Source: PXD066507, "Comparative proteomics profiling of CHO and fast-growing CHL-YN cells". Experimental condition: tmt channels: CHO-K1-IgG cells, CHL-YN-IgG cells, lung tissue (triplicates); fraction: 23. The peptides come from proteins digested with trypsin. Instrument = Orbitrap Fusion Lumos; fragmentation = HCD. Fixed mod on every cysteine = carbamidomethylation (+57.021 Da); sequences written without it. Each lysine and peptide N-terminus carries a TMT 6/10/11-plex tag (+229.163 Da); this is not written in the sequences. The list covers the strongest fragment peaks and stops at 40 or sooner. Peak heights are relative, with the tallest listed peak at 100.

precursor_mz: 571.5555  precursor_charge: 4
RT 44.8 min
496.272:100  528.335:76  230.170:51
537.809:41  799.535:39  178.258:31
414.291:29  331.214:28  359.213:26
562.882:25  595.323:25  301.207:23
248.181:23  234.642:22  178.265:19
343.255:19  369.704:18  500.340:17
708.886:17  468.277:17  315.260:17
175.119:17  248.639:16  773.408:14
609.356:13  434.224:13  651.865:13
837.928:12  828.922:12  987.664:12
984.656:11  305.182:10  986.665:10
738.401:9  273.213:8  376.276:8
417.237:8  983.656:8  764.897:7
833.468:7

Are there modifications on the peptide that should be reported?
Nope.

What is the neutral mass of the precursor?
Using (m/z − 1.00728) × 4, the mass is 2282.193 Da.

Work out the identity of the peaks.
- 175.119: y(1)
- 331.214: y(3)²⁺
- 833.468: y(5)
- 417.237: y(5)²⁺
- 537.809: y(7)²⁺
- 595.323: y(8)²⁺
- 651.865: y(9)²⁺
- 708.886: y(10)²⁺
- 773.408: y(11)²⁺
- 837.928: y(12)²⁺
- 359.213: b(1)
- 496.272: b(2)
- 248.639: b(2)²⁺
- 609.356: b(3)
- 305.182: b(3)²⁺
- 738.401: b(4)
- 369.704: b(4)²⁺
- 434.224: b(5)²⁺
- 764.897: y(11)-NH3²⁺
- 828.922: y(12)-H2O²⁺
- 468.277: a(2)
- 230.170: tag ion

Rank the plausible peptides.
EHLEENLDLQGDKER
Conf.: 99%
Alternatives: none in contention